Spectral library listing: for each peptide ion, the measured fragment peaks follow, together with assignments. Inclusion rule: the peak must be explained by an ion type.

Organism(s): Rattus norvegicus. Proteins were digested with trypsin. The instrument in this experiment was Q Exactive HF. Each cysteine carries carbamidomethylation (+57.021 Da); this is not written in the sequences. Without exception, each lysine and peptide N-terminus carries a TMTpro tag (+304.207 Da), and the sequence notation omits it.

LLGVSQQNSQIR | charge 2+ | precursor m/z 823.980
175.119	34 [y1]
271.177	6 [y2-17]
305.214	33 [whole tag]
390.304	30 [a1]
418.298	71 [b1]
503.294	8 [y4]
531.383	29 [b2]
588.404	27 [b3]
600.309	7 [y5-17]
617.337	8 [y5]
659.477	9 [a4]
687.473	31 [b4]
745.394	11 [y6]
774.504	15 [b5]
873.452	10 [y7]
902.562	12 [b6]
960.485	20 [y8]
1030.623	10 [b7]
1059.553	13 [y9]
1099.556	6 [y10-17]
1116.576	79 [y10]
1144.666	7 [b8]
1212.642	7 [y11-17]
1229.661	100 [y11]
1359.753	6 [b10]
Reliability: 99%

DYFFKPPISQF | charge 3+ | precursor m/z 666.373
120.081	24 [F immonium]
136.076	3 [Y immonium]
166.086	5 [y1]
167.118	2 [int(PP-28)]
183.149	7 [int(PI-28)]
195.113	4 [int(PP)]
211.144	3 [int(PI)]
216.098	12 [int(SQ)]
276.134	7 [y2-18]
277.118	6 [y2-17]
280.165	2 [int(PIS-18)]
294.144	2 [y2]
298.176	3 [int(PIS)]
305.214	18 [whole tag]
308.197	10 [int(PPI)]
364.150	3 [y3-17]
381.176	3 [y3]
395.229	8 [int(PPIS)]
420.241	12 [b1]
426.234	2 [int(PISQ)]
523.287	6 [int(PPISQ)]
555.309	3 [a2]
580.377	3 [int(FK)]
583.304	13 [b2]
591.313	7 [y5]
670.355	2 [y6-18]
671.339	4 [y6-17]
688.366	52 [y6]
702.377	6 [a3]
727.446	2 [int(FFK)]
730.373	24 [b3]
849.446	6 [a4]
877.440	15 [b4]
890.508	3 [int(YFFK)]
1281.748	30 [a5]
1309.743	100 [b5]
1406.795	5 [b6]
1588.936	4 [a8]
1616.930	2 [b8]
Reliability: 99%